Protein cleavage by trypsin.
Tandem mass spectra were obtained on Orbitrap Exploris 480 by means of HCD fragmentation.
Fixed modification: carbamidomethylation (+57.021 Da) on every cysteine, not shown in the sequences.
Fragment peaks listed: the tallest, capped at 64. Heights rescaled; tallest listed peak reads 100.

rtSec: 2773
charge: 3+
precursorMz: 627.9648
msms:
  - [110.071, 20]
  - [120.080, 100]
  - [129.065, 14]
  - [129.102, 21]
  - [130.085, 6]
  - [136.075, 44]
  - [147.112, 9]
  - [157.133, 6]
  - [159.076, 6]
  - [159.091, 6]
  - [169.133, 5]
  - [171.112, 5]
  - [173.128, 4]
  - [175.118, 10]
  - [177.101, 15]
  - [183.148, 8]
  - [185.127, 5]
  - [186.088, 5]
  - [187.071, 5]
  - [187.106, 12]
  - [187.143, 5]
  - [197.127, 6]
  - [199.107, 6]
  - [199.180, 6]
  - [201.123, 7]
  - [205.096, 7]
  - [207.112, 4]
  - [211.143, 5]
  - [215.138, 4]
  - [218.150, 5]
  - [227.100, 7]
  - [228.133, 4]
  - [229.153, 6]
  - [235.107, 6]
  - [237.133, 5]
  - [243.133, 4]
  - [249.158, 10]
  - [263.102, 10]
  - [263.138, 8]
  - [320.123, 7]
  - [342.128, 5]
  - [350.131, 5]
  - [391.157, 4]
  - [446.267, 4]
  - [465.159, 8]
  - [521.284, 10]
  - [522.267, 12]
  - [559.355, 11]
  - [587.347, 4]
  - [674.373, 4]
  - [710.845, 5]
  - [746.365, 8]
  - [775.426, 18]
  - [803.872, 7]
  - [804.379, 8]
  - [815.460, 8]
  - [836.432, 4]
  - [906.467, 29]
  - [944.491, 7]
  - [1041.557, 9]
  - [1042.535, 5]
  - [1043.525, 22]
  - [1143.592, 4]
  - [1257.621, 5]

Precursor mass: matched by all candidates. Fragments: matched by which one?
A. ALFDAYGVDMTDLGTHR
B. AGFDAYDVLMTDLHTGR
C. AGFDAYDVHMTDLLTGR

C, peptide AGFDAYDVHMTDLLTGR. The counts of b and y ions that match are 2 for A, 9 for B and 14 for C.

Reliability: 99%
Matched peaks: 120.080 -> imm(F); 136.075 -> imm(Y); 906.467 -> y8; 1043.525 -> y9; 110.071 -> imm(H); 775.426 -> y7; 177.101 -> int GF-CO; 129.065 -> b2; 522.267 -> y9 2+; 559.355 -> y5; 175.118 -> y1; 263.102 -> int FD; 746.365 -> y13 2+; 804.379 -> y14 2+ isotope; 465.159 -> int DAYD; 320.123 -> int GFD; 205.096 -> int GF; 803.872 -> y14 2+; 159.076 -> int TG; 235.107 -> int AY; 197.127 -> int LT-H2O; 350.131 -> int DAY; 187.071 -> int DA; 237.133 -> int VH; 187.143 -> int LT-CO; 710.845 -> y12 2+; 1257.621 -> y11; 674.373 -> y6; 215.138 -> int LT; 446.267 -> y4; 391.157 -> b4; 207.112 -> int AY-CO